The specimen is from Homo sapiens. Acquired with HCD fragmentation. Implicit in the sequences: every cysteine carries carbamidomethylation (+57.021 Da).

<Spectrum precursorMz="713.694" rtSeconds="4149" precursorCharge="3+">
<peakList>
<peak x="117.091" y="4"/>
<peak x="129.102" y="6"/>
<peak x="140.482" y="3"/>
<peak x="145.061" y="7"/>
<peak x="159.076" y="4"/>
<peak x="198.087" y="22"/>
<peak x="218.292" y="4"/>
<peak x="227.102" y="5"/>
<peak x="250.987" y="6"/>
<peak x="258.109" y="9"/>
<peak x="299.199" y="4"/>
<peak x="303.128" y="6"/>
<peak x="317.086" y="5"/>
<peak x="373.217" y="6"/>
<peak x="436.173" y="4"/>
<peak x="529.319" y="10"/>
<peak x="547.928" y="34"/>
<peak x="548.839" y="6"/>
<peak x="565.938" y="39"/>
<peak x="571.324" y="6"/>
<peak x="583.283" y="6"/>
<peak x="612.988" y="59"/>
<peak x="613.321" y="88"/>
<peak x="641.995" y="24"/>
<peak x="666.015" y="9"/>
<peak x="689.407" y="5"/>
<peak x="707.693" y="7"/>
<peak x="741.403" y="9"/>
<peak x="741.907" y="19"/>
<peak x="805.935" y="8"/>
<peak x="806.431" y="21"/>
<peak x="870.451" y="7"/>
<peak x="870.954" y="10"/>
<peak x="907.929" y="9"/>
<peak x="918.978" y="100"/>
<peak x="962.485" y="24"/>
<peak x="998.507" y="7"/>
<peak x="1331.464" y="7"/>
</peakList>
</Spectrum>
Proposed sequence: GSASPEEEQEKPILDRPTR
Estimated probability: 0.90
PTMs: none | Theoretical neutral mass: 2138.0604 Da | Share of listed intensity explained: 39% | Cleavages seen: 8 of 18 | Protein: SUZ RNA-binding domain-containing (SZRD1, Q7Z422) | Protein positions: 104-122 | Order not shown by the fragments: G1-S2, E8-D15, P17-R19
Ion assignments: 918.98 -> y15^2+ | 642.00 -> y16^3+ | 962.49 -> y16^2+ | 198.09 -> b3-18 | 529.32 -> y4 | 870.95 -> y14^2+ isotope | 741.40 -> y12^2+ | 805.94 -> y13^2+ | 707.69 -> precursor-18^3+ | 870.45 -> y14^2+ | 145.06 -> b2 | 373.22 -> y3 | 303.13 -> b4